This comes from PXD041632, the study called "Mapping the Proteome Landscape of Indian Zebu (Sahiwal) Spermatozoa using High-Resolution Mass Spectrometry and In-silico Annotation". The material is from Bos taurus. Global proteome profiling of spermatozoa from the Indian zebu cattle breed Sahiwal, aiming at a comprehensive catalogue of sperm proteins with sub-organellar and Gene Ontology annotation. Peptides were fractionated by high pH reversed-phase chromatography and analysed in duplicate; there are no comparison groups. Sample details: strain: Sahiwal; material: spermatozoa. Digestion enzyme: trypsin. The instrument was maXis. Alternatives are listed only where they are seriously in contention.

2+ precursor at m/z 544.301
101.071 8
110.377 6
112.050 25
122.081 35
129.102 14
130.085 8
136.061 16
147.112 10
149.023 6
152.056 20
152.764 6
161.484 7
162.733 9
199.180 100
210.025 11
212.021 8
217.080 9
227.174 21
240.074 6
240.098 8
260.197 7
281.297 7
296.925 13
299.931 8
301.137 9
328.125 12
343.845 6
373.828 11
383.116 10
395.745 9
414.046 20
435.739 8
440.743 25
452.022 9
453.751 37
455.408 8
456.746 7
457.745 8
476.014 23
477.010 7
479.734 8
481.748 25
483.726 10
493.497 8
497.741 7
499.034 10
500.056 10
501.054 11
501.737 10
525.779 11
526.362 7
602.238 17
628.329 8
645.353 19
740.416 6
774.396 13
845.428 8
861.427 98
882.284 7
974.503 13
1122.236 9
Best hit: LLSEQQEIK, probability 0.99
PTMs: none
Chemical formula: C47H82N12O17
Intensity explained: 36%
Bond coverage: 6 of 8
Source protein: RAD52 motif-containing protein 1 (RDM1, G3MX69)
Residues: 947-955
Precursor neutral mass: 1086.587 Da
Order not fixed by the main ion series: Q5-E7
Interpreted peaks: 101.071 is immonium Q, 129.102 is y1-H2O, 130.085 is y1-NH3, 147.112 is y1, 199.180 is a2, 227.174 is b2, 260.197 is y2, 628.329 is y5-NH3, 645.353 is y5, 774.396 is y6, 861.427 is y7, 974.503 is y8